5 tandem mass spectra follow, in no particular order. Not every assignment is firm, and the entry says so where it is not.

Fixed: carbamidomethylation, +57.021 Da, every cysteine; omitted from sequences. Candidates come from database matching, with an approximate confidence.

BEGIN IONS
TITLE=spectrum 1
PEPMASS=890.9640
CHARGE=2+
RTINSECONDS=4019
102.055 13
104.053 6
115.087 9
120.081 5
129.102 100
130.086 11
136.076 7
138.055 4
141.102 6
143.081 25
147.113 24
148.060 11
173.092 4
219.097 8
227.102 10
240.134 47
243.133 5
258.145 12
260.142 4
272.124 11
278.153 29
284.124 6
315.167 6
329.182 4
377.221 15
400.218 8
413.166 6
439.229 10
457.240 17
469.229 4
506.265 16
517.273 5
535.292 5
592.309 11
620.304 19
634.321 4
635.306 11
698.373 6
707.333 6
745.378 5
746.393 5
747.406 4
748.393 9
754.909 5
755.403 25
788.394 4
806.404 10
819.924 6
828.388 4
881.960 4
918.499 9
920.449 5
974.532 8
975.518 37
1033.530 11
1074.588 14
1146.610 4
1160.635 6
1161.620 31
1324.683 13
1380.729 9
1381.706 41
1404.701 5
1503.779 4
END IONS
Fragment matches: {"102.055": "imm. E", "104.053": "imm. M", "115.087": "a2", "129.102": "y1-H2O", "130.086": "y1-NH3", "136.076": "imm. Y", "143.081": "b2", "147.113": "y1", "240.134": "internal EK-H2O", "243.133": "internal LQ[+0.9840]", "258.145": "internal EK", "260.142": "y2-H2O", "272.124": "b3", "278.153": "y2", "315.167": "internal EKG", "329.182": "internal AEK", "377.221": "y3", "400.218": "b4", "439.229": "b5-H2O", "457.240": "b5", "506.265": "y4", "517.273": "b11++", "592.309": "a6", "620.304": "b6", "635.306": "y5", "707.333": "b7", "746.393": "y14-H2O++", "748.393": "y6", "755.403": "y14++", "788.394": "b8-H2O", "806.404": "b8", "819.924": "y15++", "881.960": "parent-H2O++", "918.499": "y8", "920.449": "b10", "975.518": "y9", "1033.530": "b11", "1074.588": "y10", "1146.610": "b12", "1161.620": "y11", "1324.683": "y12", "1381.706": "y13", "1404.701": "b14", "1503.779": "b15"}
Sequences that fit:
1. AAEKGYSVGGLLQ[+0.9840]EVMK (confident)
Chemical formula: C78H129N19O26S; Calculated mass: 1779.9077 Da; Source protein: A-kinase anchor protein 4 (AKAP4, Q5JQC9); Location: 811-827

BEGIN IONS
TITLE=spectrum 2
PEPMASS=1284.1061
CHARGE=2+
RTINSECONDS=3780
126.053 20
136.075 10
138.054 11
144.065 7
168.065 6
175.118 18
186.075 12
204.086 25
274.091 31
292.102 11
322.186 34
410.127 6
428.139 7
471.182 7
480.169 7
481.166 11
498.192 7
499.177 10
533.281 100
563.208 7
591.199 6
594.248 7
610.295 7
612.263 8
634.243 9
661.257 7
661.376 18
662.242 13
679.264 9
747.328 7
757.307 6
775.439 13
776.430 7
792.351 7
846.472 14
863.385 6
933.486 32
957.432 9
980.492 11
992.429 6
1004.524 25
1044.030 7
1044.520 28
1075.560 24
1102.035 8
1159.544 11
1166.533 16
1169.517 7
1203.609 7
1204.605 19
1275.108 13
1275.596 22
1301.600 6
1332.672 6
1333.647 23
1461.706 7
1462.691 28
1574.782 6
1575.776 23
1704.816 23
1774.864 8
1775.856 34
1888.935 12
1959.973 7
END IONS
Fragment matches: {"136.075": "imm. Y", "175.118": "y1", "322.186": "y2", "480.169": "b4", "533.281": "y4", "591.199": "b6-NH3", "661.257": "b7-H2O", "661.376": "y5", "662.242": "b7-NH3", "679.264": "b7", "792.351": "b8", "863.385": "b9", "933.486": "y8", "980.492": "y18++", "992.429": "b10", "1004.524": "y9", "1044.520": "y20++", "1075.560": "y10", "1102.035": "y21++", "1204.605": "y11", "1275.108": "parent-H2O++", "1275.596": "parent-NH3++", "1333.647": "y12", "1462.691": "y13", "1575.776": "y14", "1704.816": "y15", "1775.856": "y16", "1888.935": "y17", "1959.973": "y18"}
Sequences that fit:
1. YSNDGAALAELEEQ[+0.9840]AASANKPNFR (confident)
Chemical formula: C109H167N31O41; Calculated mass: 2566.1936 Da; Source protein: A-kinase anchor protein 4 (AKAP4, Q5JQC9); Location: 714-737

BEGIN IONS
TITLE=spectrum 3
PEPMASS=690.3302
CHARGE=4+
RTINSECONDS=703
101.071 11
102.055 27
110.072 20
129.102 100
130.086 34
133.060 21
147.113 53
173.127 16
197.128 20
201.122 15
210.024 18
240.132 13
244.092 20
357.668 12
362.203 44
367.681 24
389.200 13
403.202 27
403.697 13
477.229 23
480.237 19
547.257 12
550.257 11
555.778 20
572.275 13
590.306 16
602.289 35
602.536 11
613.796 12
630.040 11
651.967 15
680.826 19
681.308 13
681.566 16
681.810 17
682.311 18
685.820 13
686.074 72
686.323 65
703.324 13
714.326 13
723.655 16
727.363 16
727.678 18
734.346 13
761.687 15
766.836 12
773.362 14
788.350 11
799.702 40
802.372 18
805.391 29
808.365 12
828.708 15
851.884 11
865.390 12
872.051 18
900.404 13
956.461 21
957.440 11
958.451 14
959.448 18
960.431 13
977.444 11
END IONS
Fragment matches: {"101.071": "imm. Q", "110.072": "imm. H", "129.102": "y1-H2O", "130.086": "y1-NH3", "147.113": "y1", "197.128": "a2", "244.092": "internal EN", "362.203": "y3", "367.681": "b6++", "403.202": "b7++", "477.229": "y4", "480.237": "b9++", "572.275": "b11++", "590.306": "y5", "613.796": "b12-H2O++", "651.967": "y17+++", "685.820": "parent-H2O++++", "686.074": "parent-NH3++++", "686.323": "parent-NH3++++ isotope", "723.655": "b19+++", "727.363": "y6", "727.678": "y19+++", "734.346": "b6", "766.836": "b14++", "773.362": "y20+++", "788.350": "b7-NH3", "799.702": "b21+++", "802.372": "y21+++", "805.391": "b7", "808.365": "y13++", "828.708": "b22+++", "851.884": "y14++", "900.404": "y15++", "959.448": "b9", "977.444": "y17++"}
Sequences that fit:
1. [-17.0265]-QLESHRAPGPSTCQKENQHLDSQK (confident)
Chemical formula: C113H180N38O41S; Calculated mass: 2757.2889 Da; Source protein: A-kinase anchor protein 4 (AKAP4, Q5JQC9); Location: 600-623

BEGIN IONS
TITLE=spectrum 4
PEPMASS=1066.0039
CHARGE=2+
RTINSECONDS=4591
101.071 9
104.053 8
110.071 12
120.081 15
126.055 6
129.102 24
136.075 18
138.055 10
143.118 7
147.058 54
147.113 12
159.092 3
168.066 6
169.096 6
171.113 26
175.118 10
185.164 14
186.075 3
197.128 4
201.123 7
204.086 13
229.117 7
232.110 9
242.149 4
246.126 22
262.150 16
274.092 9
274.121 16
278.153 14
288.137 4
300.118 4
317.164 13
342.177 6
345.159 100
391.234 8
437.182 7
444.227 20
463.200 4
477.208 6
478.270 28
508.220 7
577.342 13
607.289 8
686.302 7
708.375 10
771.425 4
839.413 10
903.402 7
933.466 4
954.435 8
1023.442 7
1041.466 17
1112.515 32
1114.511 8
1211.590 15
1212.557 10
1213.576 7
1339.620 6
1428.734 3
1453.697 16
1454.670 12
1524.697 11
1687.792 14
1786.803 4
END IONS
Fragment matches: {"101.071": "imm. Q", "104.053": "imm. M", "129.102": "y1-H2O", "136.075": "imm. Y", "143.118": "internal VA-CO", "147.113": "y1", "171.113": "internal VA", "201.123": "internal SL", "278.153": "y2", "317.164": "a3", "342.177": "internal NQV", "345.159": "b3", "391.234": "y3", "444.227": "b4", "477.208": "internal YANQ", "478.270": "y4", "577.342": "y5", "607.289": "b5", "708.375": "y6", "839.413": "y7", "903.402": "b8-NH3", "954.435": "y8", "1041.466": "y9", "1112.515": "y10", "1211.590": "y11", "1339.620": "y12", "1453.697": "y13", "1524.697": "y14", "1687.792": "y15"}
Sequences that fit:
1. [+43.0058]-GLMVYANQVASDMMVSLMK (confident)
Chemical formula: C90H151N23O28S4; Calculated mass: 2129.9982 Da; Source protein: A-kinase anchor protein 4 (AKAP4, Q5JQC9); Location: 332-350

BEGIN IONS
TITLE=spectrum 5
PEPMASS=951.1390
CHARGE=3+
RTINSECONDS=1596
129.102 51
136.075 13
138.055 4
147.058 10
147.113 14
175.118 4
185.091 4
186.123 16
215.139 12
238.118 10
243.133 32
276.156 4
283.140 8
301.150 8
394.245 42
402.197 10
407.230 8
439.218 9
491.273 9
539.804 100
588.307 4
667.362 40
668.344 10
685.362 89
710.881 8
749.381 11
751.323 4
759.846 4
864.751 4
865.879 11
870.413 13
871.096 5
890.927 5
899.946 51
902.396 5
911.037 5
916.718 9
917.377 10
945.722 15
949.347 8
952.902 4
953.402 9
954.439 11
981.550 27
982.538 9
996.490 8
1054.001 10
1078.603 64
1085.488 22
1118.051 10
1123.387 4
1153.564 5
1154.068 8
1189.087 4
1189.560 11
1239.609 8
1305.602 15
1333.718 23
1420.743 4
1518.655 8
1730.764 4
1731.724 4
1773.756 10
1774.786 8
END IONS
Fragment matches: {"175.118": "y1", "185.091": "internal SP", "215.139": "a2", "243.133": "b2", "394.245": "internal PPAK", "407.230": "y7++", "491.273": "y9++", "539.804": "y10++", "588.307": "y5", "667.362": "y13++", "668.344": "y6-NH3", "685.362": "y6", "710.881": "y14++", "751.323": "b14-NH3++", "759.846": "b14++", "981.550": "y9", "996.490": "y19++", "1054.001": "y20++", "1078.603": "y10", "1118.051": "y21++", "1153.564": "y22++", "1154.068": "y22++ isotope", "1189.087": "y23++", "1189.560": "b11", "1239.609": "y24++", "1333.718": "y13", "1420.743": "y14"}
Sequences that fit:
1. LEMTAAKN[+0.9840]TNNNQSPSAPPAKPPSTQR (likely)
2. LEMTAAKNTNN[+0.9840]NQSPSAPPAKPPSTQR (unlikely)
3. LEMTAAKNTN[+0.9840]NNQSPSAPPAKPPSTQR (unlikely)
Same sequence; the site is what is uncertain.
Source protein: A-kinase anchor protein 4 (AKAP4, Q5JQC9); Location: 177-203

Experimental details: The biological source of the sample is Homo sapiens. Sample conditions: material: ejaculated spermatozoa. Digestion enzyme: trypsin. These are HCD spectra.